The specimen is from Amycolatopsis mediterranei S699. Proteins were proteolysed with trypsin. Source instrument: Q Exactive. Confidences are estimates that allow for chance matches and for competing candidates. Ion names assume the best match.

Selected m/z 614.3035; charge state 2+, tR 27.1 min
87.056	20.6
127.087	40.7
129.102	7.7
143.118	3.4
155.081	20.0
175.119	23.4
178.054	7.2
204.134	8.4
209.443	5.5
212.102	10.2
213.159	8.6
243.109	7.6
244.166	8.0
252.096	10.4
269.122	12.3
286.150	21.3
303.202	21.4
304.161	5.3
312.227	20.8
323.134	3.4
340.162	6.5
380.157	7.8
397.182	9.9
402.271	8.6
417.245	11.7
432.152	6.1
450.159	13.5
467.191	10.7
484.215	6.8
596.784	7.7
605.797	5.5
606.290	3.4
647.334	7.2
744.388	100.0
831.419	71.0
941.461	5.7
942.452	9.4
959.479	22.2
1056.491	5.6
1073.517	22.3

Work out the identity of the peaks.
87.06 → imm. N
127.09 → a_2
155.08 → b_2
175.12 → y_1
212.10 → internal PN
243.11 → internal NQ
252.10 → b_3-NH3
269.12 → b_3
286.15 → y_2-H2O
304.16 → y_2
340.16 → internal PNQ
380.16 → b_4-NH3
397.18 → b_4
417.25 → y_3
467.19 → b_5-NH3
484.22 → b_5
647.33 → y_5
744.39 → y_6
831.42 → y_7
941.46 → y_8-H2O
942.45 → y_8-NH3
959.48 → y_8
1056.49 → y_9-NH3
1073.52 → y_9

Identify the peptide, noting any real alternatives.
GPNQSPTELER
Confidence in the match: confident, 99%

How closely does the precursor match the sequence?
From the calculated m/z, 614.3018, an error of +2.7 ppm follows.

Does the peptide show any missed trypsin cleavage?
The peptide contains none.

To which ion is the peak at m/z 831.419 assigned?
Assignment for m/z 831.419: y_7, i.e. the last 7 residues (SPTELER), charge 1+.